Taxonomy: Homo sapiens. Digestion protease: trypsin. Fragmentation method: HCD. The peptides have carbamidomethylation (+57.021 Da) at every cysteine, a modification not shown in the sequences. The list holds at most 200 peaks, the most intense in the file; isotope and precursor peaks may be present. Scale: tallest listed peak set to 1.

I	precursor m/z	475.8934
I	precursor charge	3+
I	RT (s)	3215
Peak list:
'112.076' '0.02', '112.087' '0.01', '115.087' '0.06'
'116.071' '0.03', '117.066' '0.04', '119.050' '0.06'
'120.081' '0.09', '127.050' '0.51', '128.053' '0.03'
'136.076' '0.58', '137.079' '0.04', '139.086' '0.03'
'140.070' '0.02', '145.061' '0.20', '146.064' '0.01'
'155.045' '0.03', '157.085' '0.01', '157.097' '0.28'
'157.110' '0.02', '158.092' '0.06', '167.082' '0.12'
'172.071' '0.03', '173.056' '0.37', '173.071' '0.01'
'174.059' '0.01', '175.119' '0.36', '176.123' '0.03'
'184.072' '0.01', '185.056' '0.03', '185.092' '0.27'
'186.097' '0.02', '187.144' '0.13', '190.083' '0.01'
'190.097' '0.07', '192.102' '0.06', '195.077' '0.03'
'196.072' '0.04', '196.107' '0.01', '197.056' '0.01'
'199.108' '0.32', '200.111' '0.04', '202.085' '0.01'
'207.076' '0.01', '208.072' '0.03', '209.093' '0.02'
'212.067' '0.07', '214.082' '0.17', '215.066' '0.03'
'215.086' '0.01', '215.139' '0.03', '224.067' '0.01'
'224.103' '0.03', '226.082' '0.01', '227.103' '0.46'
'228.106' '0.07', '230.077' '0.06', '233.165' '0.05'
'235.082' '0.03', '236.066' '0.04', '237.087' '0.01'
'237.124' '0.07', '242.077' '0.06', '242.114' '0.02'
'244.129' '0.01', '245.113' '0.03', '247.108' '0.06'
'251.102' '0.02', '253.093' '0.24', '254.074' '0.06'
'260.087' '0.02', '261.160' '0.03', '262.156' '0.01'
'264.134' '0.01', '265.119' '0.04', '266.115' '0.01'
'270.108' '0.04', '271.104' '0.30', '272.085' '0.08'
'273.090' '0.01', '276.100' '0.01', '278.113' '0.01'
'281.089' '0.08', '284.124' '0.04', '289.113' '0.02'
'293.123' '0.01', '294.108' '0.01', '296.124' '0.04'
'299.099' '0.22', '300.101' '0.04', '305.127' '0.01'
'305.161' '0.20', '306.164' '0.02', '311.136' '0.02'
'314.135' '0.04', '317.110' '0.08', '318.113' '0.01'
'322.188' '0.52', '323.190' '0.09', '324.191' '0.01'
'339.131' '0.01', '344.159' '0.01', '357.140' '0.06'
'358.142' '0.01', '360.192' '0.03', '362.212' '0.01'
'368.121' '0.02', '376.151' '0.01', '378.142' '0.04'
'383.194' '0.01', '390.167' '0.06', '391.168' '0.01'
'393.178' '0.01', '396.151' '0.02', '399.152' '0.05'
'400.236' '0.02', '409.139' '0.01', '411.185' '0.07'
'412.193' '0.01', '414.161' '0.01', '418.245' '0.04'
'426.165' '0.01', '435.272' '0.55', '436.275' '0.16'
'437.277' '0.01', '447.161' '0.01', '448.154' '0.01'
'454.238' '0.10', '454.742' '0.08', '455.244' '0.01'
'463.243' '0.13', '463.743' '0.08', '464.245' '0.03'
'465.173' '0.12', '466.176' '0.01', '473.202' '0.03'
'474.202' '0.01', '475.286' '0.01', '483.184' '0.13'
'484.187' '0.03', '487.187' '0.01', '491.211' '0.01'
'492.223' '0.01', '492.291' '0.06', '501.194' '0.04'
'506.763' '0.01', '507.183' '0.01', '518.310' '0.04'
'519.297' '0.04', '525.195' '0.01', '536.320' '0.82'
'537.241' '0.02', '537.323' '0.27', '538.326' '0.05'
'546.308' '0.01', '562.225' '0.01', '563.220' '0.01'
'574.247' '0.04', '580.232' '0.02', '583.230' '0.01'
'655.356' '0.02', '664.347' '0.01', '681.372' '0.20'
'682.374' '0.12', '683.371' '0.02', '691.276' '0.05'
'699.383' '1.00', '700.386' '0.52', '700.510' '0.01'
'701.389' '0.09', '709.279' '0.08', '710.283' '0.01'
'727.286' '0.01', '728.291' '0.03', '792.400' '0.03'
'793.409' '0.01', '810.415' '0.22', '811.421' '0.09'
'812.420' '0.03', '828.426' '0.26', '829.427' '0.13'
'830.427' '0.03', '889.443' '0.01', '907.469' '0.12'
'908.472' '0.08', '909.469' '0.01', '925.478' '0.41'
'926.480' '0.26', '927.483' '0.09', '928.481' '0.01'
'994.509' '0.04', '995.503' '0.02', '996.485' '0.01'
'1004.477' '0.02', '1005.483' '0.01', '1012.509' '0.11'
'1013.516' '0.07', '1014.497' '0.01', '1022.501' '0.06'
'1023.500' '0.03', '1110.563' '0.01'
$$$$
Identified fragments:
175.119	y1 +R
322.188	y2 +F
435.272	y3 +L
536.320	y4 +T
699.383	y5 +Y
828.426	y6 +E
925.478	y7 +P
463.243	y7 2+
1012.509	y8 +S
506.763	y8 2+
173.056	b2 +GD
230.077	b3 +G
317.110	b4 +S
414.161	b5 +P
501.194	b6 +S
727.286	b8 +PE
157.110	y1-H2O
158.092	y1-NH3
305.161	y2-NH3
418.245	y3-NH3
518.310	y4-H2O
519.297	y4-NH3
681.372	y5-H2O
810.415	y6-H2O
907.469	y7-H2O
454.238	y7-H2O 2+
994.509	y8-H2O
155.045	b2-H2O
212.067	b3-H2O
299.099	b4-H2O
396.151	b5-H2O
483.184	b6-H2O
580.232	b7-H2O
709.279	b8-H2O
145.061	a2
202.085	a3
289.113	a4
473.202	a6
157.097	SP-CO internal
167.082	SP-H2O internal
185.092	SP internal
187.144	TL-CO internal
199.108	PE-CO internal
209.093	PE-H2O internal
215.139	TL internal
224.103	GSP-H2O internal
227.103	PE internal
233.165	LF-CO internal
237.124	YT-CO internal
242.077	DGS-H2O internal
242.114	GSP internal
247.108	YT-H2O internal
260.087	DGS internal
261.160	LF internal
265.119	YT internal
296.124	SPE-H2O internal
314.135	SPE internal
357.140	DGSP internal
390.167	PEY internal
411.185	PSPE internal
491.211	PEYT internal
574.247	PSPEY internal
112.087	imm. R-NH3
120.081	imm. F
136.076	imm. Y
137.079	imm. Y isotope
146.064	a2 isotope
174.059	b2 isotope
176.123	y1 isotope
186.097	SP internal isotope
200.111	PE-CO internal isotope
228.106	PE internal isotope
300.101	b4-H2O isotope
306.164	y2-NH3 isotope
318.113	b4 isotope
323.190	y2 isotope
324.191	y2 2nd isotope
358.142	DGSP internal isotope
391.168	PEY internal isotope
436.275	y3 isotope
437.277	y3 2nd isotope
454.742	y7-H2O 2+ isotope
455.244	y7-H2O 2+ 2nd isotope
463.743	y7 2+ isotope
464.245	y7 2+ 2nd isotope
474.202	a6 isotope
484.187	b6-H2O isotope
537.323	y4 isotope
538.326	y4 2nd isotope
682.374	y5-H2O isotope
683.371	y5-H2O 2nd isotope
700.386	y5 isotope
701.389	y5 2nd isotope
710.283	b8-H2O isotope
811.421	y6-H2O isotope
812.420	y6-H2O 2nd isotope
829.427	y6 isotope
830.427	y6 2nd isotope
908.472	y7-H2O isotope
909.469	y7-H2O 2nd isotope
926.480	y7 isotope
927.483	y7 2nd isotope
928.481	y7 3rd isotope
1013.516	y8 isotope
Proposed sequence: GDGSPSPEYTLFR, secure, 99%
PTMs: none | Intensity explained: 78% | Backbone bonds with an ion: 11 of 12 | Order not fixed by the main ion series: G1-D2